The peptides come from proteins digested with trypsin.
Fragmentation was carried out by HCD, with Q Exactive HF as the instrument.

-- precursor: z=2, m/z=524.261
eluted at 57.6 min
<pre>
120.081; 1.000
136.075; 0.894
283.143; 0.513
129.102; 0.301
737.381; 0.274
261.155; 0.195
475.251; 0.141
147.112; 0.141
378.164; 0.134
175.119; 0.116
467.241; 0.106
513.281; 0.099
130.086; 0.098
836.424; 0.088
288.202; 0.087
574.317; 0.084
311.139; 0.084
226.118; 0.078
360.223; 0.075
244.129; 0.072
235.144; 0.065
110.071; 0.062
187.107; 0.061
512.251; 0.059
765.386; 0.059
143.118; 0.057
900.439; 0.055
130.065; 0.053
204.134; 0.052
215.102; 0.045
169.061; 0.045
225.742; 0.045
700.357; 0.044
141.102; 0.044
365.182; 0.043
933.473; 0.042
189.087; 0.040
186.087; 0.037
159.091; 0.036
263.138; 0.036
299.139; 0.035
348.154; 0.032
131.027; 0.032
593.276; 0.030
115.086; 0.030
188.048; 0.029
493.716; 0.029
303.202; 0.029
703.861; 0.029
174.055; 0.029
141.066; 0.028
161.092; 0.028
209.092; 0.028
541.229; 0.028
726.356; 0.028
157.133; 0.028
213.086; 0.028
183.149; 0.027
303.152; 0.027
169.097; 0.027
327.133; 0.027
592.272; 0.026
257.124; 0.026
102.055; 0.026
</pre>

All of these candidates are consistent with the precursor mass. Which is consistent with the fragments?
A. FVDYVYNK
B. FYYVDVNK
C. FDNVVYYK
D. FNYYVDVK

Which one? B, FYYVDVNK.

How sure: 99%
Labelled peaks: y1 +K 147.112; y2 +N 261.155; y3 +V 360.223; y4 +D 475.251; y5 +V 574.317; y6 +Y 737.381; y7 +Y 900.439; b2 +FY 311.139; y1-H2O 129.102; y1-NH3 130.086; y2-NH3 244.129; a2 283.143; int VD-CO 187.107; int VD 215.102; int YV-CO 235.144; int YV 263.138; int YY-CO 299.139; int YY 327.133; int YVD 378.164; int YYVD 541.229; F immonium 120.081; Y immonium 136.075